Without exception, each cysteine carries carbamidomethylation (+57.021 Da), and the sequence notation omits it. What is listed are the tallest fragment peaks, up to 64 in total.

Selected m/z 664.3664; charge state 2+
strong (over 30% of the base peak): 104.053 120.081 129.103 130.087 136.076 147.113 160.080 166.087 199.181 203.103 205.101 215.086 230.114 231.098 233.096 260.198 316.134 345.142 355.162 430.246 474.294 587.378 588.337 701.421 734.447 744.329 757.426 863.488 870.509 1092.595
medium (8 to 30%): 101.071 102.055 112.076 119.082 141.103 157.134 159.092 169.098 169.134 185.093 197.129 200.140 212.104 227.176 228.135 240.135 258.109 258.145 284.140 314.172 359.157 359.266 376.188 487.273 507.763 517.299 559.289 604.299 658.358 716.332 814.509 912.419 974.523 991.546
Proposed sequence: TENLLVVEPWK
Chance of being right: 99%
Mods: none
Chemical formula: C62H98N14O18
Bond coverage: 8 of 10
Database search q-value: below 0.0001
Order not fixed by the main ion series: T1-E2, P9-W10
Annotated peaks: 102.055 -> imm(E), 129.103 -> y1-H2O, 130.087 -> y1-NH3, 147.113 -> y1, 159.092 -> imm(W), 203.103 -> a2, 231.098 -> b2, 345.142 -> b3, 430.246 -> y3, 559.289 -> y4, 658.358 -> y5, 757.426 -> y6, 870.509 -> y7

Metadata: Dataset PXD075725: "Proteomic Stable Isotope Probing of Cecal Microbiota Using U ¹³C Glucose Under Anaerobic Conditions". Protease: trypsin. Mass spectrometer Orbitrap Fusion Lumos, fragmentation HCD.